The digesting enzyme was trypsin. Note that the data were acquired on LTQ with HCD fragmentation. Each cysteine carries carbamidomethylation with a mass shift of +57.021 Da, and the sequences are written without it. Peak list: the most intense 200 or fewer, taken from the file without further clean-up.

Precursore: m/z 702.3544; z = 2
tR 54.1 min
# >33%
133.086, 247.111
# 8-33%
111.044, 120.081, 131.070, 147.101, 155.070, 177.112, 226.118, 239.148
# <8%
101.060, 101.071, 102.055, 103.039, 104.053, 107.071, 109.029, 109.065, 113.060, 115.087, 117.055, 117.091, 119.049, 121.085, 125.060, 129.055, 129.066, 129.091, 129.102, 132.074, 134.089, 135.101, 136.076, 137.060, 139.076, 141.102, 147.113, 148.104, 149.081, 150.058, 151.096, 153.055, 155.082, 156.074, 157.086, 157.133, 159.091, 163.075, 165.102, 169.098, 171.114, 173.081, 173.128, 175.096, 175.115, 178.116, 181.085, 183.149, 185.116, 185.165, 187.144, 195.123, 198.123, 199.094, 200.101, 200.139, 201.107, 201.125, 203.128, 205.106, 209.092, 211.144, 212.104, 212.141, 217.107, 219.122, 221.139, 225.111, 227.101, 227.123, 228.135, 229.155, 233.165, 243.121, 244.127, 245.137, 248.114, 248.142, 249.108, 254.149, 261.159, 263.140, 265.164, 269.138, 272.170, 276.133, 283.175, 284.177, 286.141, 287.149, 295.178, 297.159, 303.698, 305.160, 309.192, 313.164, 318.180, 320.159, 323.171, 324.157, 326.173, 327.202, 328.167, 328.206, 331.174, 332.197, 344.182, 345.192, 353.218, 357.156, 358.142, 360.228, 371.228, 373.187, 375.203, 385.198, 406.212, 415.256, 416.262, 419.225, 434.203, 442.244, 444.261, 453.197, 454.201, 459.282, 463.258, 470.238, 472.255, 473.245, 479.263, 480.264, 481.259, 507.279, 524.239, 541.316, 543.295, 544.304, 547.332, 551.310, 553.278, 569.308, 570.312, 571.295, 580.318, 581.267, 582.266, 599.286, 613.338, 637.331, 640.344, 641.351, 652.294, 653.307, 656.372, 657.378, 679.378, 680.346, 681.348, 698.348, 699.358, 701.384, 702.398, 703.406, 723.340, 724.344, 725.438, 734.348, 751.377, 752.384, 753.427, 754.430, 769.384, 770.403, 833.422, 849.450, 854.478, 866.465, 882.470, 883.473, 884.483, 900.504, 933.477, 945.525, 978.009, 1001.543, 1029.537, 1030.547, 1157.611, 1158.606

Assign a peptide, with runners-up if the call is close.
EPPQFVALFQPM
Certainty: confident, 99%
Also possible: none

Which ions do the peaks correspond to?
150.058 [y1], 247.111 [y2], 227.101 [b2], 324.157 [b3], 599.286 [b5], 698.348 [b6], 769.384 [b7], 882.470 [b8], 1029.537 [b9], 357.156 [y3-H2O], 358.142 [y3-NH3], 209.092 [b2-H2O], 434.203 [b4-H2O], 581.267 [b5-H2O], 680.346 [b6-H2O], 751.377 [b7-H2O], 102.055 [a1], 854.478 [a8], 1001.543 [a9], 318.180 [int. FVA], 323.171 [int. PPQ], 332.197 [int. ALF], 373.187 [int. PQF], 375.203 [int. QFV], 470.238 [int. PPQF], 472.255 [int. PQFV], 543.295 [int. PQFVA], 569.308 [int. PPQFV], 640.344 [int. PPQFVA], 656.372 [int. PQFVAL], 101.071 [immonium Q], 104.053 [immonium M], 120.081 [immonium F], 121.085 [immonium F isotope], 248.114 [y2 isotope], 544.304 [int. PQFVA isotope], 570.312 [int. PPQFV isotope], 582.266 [b5-H2O isotope], 641.351 [int. PPQFVA isotope], 657.378 [int. PQFVAL isotope], 681.348 [b6-H2O isotope], 752.384 [b7-H2O isotope], 883.473 [b8 isotope], 884.483 [b8 2nd isotope], 1030.547 [b9 isotope]